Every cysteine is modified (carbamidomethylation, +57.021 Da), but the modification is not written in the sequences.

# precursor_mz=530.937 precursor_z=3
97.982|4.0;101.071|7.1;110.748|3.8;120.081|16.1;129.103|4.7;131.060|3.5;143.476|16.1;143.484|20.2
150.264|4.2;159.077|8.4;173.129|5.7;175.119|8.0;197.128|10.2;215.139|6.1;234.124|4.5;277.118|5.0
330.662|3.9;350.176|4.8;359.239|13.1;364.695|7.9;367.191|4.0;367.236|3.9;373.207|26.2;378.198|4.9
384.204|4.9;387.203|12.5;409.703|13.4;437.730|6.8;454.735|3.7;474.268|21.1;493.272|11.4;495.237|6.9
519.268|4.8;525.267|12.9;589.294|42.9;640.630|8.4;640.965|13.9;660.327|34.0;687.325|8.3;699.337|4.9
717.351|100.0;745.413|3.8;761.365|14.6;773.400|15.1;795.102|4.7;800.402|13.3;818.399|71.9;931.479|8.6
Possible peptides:
  CKLFE(-h2o)ITGADDAIR | 80%
Assignments:
97.982|4.0 "?";101.071|7.1 "?";110.748|3.8 "?";120.081|16.1 "immonium F";129.103|4.7 "?";131.060|3.5 "?";143.476|16.1 "?";143.484|20.2 "?"
150.264|4.2 "?";159.077|8.4 "int TG";173.129|5.7 "?";175.119|8.0 "y1+";197.128|10.2 "int IT-H2O";215.139|6.1 "int IT";234.124|4.5 "?";277.118|5.0 "?"
330.662|3.9 "b5++";350.176|4.8 "y7-H2O++";359.239|13.1 "y3+";364.695|7.9 "?";367.191|4.0 "?";367.236|3.9 "?";373.207|26.2 "?";378.198|4.9 "b6-H2O++"
384.204|4.9 "b3-H2O+";387.203|12.5 "b6++";409.703|13.4 "y8++";437.730|6.8 "b7++";454.735|3.7 "?";474.268|21.1 "y4+";493.272|11.4 "?";495.237|6.9 "?"
519.268|4.8 "?";525.267|12.9 "?";589.294|42.9 "y5+";640.630|8.4 "?";640.965|13.9 "?";660.327|34.0 "?";687.325|8.3 "?";699.337|4.9 "y7-H2O+"
717.351|100.0 "y7+";745.413|3.8 "?";761.365|14.6 "?";773.400|15.1 "b6+";795.102|4.7 "?";800.402|13.3 "?";818.399|71.9 "y8+";931.479|8.6 "?"

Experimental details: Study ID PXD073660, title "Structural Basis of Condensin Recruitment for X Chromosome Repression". Taxonomy: Caenorhabditis elegans. Protein cleavage by trypsin. Source instrument: Orbitrap Ascend.